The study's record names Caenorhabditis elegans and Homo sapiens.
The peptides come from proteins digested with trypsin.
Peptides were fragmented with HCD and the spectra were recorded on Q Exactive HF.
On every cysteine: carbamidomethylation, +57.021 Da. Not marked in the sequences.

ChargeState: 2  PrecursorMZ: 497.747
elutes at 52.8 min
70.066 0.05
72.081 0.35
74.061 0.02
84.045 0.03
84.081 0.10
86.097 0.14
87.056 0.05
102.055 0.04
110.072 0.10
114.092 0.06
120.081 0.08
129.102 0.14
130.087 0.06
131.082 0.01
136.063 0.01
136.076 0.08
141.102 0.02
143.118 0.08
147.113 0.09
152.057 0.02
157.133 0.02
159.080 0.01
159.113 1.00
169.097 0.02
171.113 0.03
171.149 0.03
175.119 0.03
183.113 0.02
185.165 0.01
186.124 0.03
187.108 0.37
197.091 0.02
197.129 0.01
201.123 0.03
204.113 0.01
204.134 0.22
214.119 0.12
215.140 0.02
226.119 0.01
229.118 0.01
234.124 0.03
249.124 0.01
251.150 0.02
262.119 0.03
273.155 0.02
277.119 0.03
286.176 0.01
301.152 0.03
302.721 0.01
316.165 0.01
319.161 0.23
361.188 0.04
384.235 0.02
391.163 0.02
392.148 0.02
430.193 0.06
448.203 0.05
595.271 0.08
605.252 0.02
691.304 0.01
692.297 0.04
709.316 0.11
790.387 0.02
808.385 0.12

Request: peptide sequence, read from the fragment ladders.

The uncharged mass of the precursor at m/z 497.747 (2+) is 993.479 Da.

y ions, from the C-terminus, starting at water plus a proton (19.018):
y1 147.113: +128.095 = K
y2 204.134: +57.021 = G
y3 319.161: +115.027 = perhaps D
y4 448.203: +129.042 = E
y5 595.271: +147.068 = F
y6 709.316: +114.045 = N
y7 808.385: +99.069 = V
Taking the last y ion from MH+ leaves 186.10 = maybe S + V; order not shown

b series, N-terminal residue first, counted from a proton (1.007):
b2 187.108: +186.101 = maybe S + V; order not shown
b3 286.176: +99.068 = V

Partial sequence: <186.101>VNFE<115.027>GK.

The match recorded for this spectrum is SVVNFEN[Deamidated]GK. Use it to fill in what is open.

SV weighs 186.100, for the gap of 186.101.
N[Deamidated] weighs 115.027, for the gap of 115.027.
The peptide's calculated mass is 993.477 Da.

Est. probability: 99%
Labelled peaks: {"imm. V": 72.081, "imm. E-H2O": 84.045, "imm. K-NH3": 84.081, "imm. N": 87.056, "imm. E": 102.055, "imm. F": 120.081, "y1-H2O+": 129.102, "y1-NH3+": 130.087, "y1+": 147.113, "a2+": 159.113, "b2-H2O+": 169.097, "y2-H2O+": 186.124, "b2+": 187.108, "y2+": 204.134, "internal VN": 214.119, "internal NF-CO": 234.124, "internal FE-CO": 249.124, "internal NF": 262.119, "internal FE": 277.119, "b3+": 286.176, "y3-H2O+": 301.152, "y3+": 319.161, "internal VNF": 361.188, "internal NFE": 391.163, "internal FEN[Deamidated]": 392.148, "y4-H2O+": 430.193, "y4+": 448.203, "y5+": 595.271, "y6-H2O+": 691.304, "y6+": 709.316, "y7+": 808.385}